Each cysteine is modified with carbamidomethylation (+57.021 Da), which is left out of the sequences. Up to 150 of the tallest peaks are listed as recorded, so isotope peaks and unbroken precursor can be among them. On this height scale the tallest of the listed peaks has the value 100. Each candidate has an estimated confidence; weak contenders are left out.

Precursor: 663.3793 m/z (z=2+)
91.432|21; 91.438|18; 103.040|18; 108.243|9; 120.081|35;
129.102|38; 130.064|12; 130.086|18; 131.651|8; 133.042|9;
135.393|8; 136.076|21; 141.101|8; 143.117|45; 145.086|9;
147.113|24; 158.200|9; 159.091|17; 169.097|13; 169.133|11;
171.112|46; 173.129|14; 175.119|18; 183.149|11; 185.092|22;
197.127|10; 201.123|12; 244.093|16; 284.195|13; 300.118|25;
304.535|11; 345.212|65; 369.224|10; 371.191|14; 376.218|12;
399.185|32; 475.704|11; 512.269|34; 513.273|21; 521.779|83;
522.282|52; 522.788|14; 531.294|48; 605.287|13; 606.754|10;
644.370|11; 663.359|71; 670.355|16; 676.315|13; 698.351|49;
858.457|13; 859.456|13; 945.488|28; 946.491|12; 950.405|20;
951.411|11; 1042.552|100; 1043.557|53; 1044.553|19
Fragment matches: y1 +K at 147.113; y3 +PT at 345.212; y4 +W at 531.294; y5 +I at 644.370; y7 +DV at 858.457; y8 +S at 945.488; y9 +P at 1042.552; y9^2 at 521.779; b2 +GL at 171.112; b3 +I at 284.195; y1-18 at 129.102; y1-17 at 130.086; a2 at 143.117; int(PS) at 185.092; int(PSD) at 300.118; int(PSDV) at 399.185; int(PSDVI) at 512.269; int(PSDVIW) at 698.351; imm. W at 159.091; int(PSDVI) 13C at 513.273; y9^2 13C at 522.282; y9^2 13C2 at 522.788; y7 13C at 859.456; y8 13C at 946.491; y9 13C at 1043.557; y9 13C2 at 1044.553
Candidate peptides:
1. GLIPSDVIWPTK (secure)
Molecular formula: C63H100N14O17
Precursor error: +3.7 ppm
Explained intensity: 64%
Cleavages seen: 8 of 11
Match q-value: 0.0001
From protein: 1-phosphatidylinositol 3-phosphate 5-kinase (Pikfyve, Q9Z1T6)
Position in protein: 1194-1205
Organism: Mus musculus

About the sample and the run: Origin (species): Mus musculus. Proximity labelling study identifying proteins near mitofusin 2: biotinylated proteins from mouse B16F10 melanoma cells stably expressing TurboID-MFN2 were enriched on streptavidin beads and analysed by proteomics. Conditions of this sample: strain: B16F10; material: cells; genotype: stable expression of TurboID-MFN2; extract: streptavidin pull-down of biotinylated proteins. Digestion enzyme: trypsin. Tandem mass spectra were obtained on Q Exactive by means of HCD fragmentation.